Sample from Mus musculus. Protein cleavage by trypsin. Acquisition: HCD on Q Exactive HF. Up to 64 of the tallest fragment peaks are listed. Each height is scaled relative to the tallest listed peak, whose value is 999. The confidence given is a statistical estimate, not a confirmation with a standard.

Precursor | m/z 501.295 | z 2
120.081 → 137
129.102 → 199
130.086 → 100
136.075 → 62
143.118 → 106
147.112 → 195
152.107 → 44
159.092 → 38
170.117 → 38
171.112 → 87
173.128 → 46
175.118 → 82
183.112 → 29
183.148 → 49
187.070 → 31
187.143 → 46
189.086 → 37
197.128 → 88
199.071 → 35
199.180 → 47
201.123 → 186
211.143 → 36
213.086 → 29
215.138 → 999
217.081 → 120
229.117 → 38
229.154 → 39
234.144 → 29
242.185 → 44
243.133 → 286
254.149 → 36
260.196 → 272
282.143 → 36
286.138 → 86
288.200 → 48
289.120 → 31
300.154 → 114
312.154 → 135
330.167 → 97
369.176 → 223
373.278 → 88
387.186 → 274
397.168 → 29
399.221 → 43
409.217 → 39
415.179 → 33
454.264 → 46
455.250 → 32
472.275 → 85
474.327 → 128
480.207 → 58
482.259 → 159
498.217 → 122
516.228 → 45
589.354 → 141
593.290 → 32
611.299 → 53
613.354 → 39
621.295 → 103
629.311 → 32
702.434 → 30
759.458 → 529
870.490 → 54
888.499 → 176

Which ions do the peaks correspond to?
129.102 [y1-H2O+], 130.086 [y1-NH3+], 143.118 [internal GI-CO], 147.112 [y1+], 171.112 [internal GI], 187.070 [internal EG], 189.086 [internal DT-CO], 199.071 [internal DT-H2O], 201.123 [internal ID-CO], 215.138 [a2+], 217.081 [internal DT], 229.117 [internal ID], 229.154 [y4-NH3++], 242.185 [y2-H2O+], 243.133 [b2+], 260.196 [y2+], 282.143 [b3-H2O+], 286.138 [internal GID], 300.154 [b3+], 312.154 [internal IDT-H2O], 330.167 [internal IDT], 373.278 [y3+], 387.186 [internal GIDT], 415.179 [internal EGID], 474.327 [y4+], 589.354 [y5+], 611.299 [b6-H2O+], 629.311 [b6+], 702.434 [y6+], 759.458 [y7+], 870.490 [y8-H2O+], 888.499 [y8+]

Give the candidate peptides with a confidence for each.
LEGIDTILK (prob. 99%)

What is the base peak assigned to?
Ion a2+ is the peak at m/z 215.138: the first 2 residues (LE), charge 1+, minus CO.

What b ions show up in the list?
b2, b3 and b6.